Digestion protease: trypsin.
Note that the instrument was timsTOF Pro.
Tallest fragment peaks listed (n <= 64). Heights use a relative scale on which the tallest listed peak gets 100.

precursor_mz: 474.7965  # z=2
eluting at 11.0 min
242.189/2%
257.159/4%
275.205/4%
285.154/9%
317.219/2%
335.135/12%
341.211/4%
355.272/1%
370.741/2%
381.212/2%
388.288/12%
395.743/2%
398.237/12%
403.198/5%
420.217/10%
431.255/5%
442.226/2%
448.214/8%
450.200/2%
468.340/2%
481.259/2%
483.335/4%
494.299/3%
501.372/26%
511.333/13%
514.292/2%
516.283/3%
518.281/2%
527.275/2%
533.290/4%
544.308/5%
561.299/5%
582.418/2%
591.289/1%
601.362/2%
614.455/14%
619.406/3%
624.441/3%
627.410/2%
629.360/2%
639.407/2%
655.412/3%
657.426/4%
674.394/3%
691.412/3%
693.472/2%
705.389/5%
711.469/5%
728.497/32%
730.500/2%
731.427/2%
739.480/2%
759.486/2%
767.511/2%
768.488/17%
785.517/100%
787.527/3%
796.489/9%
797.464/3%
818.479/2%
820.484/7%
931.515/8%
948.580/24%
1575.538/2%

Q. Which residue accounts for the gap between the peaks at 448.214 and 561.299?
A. Observed difference: 113.085. Matching residue: leucine or isoleucine (L/I). Residue mass: 113.084.

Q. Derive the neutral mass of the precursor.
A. A neutral mass of 947.578 Da follows from (m/z − 1.00728) × 2.

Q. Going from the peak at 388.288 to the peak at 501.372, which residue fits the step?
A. gap=113.084; residue=leucine or isoleucine (L/I); residue mass=113.084

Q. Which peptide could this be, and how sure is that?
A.
1. YGNILLKK	0.99

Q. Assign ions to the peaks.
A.
275.205  y2
285.154  internal GNI
335.135  b3
388.288  y3
398.237  internal GNIL
448.214  b4
501.372  y4
561.299  b5
614.455  y5
711.469  y6-NH3
728.497  y6
768.488  y7-NH3
785.517  y7
948.580  parent

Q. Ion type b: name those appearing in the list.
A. b3, b4 and b5.

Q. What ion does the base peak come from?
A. Ion y7 is the peak at m/z 785.517: the last 7 residues (GNILLKK), charge 1+.

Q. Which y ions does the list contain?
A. y2, y3, y4, y5, y6 and y7.

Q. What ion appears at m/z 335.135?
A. The signal at m/z 335.135 is annotated b3: the first 3 residues (YGN), charge 1+.